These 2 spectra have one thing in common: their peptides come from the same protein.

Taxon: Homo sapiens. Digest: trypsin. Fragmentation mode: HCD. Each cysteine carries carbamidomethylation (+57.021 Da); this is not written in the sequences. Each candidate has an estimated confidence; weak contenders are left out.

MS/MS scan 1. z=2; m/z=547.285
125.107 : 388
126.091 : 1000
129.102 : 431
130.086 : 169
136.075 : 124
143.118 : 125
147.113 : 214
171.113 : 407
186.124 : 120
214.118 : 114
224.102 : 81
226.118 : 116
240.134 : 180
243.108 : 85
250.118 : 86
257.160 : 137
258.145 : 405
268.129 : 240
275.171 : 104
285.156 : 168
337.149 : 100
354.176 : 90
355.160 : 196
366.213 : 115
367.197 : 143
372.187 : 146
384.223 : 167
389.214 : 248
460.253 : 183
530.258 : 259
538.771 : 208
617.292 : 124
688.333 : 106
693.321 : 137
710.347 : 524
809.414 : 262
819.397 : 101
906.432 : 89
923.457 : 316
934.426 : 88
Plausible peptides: {"[Acetyl]-KNVYSANQK": "99%"}
Annotated peaks:
125.107 : 388 = ?
126.091 : 1000 = ?
129.102 : 431 = y1-H2O
130.086 : 169 = y1-NH3
136.075 : 124 = imm(Y)
143.118 : 125 = a1
147.113 : 214 = y1
171.113 : 407 = b1
186.124 : 120 = NV-CO internal
214.118 : 114 = NV internal
224.102 : 81 = ?
226.118 : 116 = ?
240.134 : 180 = ?
243.108 : 85 = NQ internal
250.118 : 86 = ?
257.160 : 137 = a2
258.145 : 405 = y2-NH3
268.129 : 240 = b2-NH3
275.171 : 104 = y2
285.156 : 168 = b2
337.149 : 100 = ?
354.176 : 90 = ?
355.160 : 196 = ?
366.213 : 115 = b3-H2O
367.197 : 143 = b3-NH3
372.187 : 146 = y3-NH3
384.223 : 167 = b3
389.214 : 248 = y3
460.253 : 183 = y4
530.258 : 259 = b4-NH3
538.771 : 208 = precursor-NH3++
617.292 : 124 = b5-NH3
688.333 : 106 = b6-NH3
693.321 : 137 = y6-NH3
710.347 : 524 = y6
809.414 : 262 = y7
819.397 : 101 = b7
906.432 : 89 = y8-NH3
923.457 : 316 = y8
934.426 : 88 = ?

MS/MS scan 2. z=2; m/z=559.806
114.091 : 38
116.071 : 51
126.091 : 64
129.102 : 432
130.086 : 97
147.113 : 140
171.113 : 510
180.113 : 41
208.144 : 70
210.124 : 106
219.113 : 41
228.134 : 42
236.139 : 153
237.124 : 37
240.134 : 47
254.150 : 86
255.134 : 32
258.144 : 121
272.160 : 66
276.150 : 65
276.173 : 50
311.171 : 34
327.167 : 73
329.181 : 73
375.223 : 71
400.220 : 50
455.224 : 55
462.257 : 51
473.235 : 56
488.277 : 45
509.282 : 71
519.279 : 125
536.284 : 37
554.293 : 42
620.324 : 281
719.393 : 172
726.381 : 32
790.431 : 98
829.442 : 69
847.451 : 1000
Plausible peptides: {"[Acetyl]-TKGAVTGSVEK": "99%"}
Annotated peaks:
114.091 : 38 = ?
116.071 : 51 = a1
126.091 : 64 = ?
129.102 : 432 = y1-H2O
130.086 : 97 = y1-NH3
147.113 : 140 = y1
171.113 : 510 = AV internal
180.113 : 41 = ?
208.144 : 70 = ?
210.124 : 106 = ?
219.113 : 41 = ?
228.134 : 42 = GAV internal
236.139 : 153 = ?
237.124 : 37 = ?
240.134 : 47 = ?
254.150 : 86 = b2-H2O
255.134 : 32 = b2-NH3
258.144 : 121 = y2-H2O
272.160 : 66 = b2
276.150 : 65 = ?
276.173 : 50 = ?
311.171 : 34 = b3-H2O
327.167 : 73 = ?
329.181 : 73 = b3
375.223 : 71 = y3
400.220 : 50 = b4
455.224 : 55 = ?
462.257 : 51 = y4
473.235 : 56 = ?
488.277 : 45 = y10++
509.282 : 71 = ?
519.279 : 125 = y5
536.284 : 37 = ?
554.293 : 42 = ?
620.324 : 281 = y6
719.393 : 172 = y7
726.381 : 32 = b8-H2O
790.431 : 98 = y8
829.442 : 69 = y9-H2O
847.451 : 1000 = y9

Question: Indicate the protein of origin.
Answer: Perilipin-2 (PLIN2, Q99541).

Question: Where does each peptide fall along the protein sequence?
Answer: TKGAVTGSVEK (141-151), KNVYSANQK (265-273).

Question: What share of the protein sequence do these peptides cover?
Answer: The coverage comes to 20 of 437 residues, or 5%.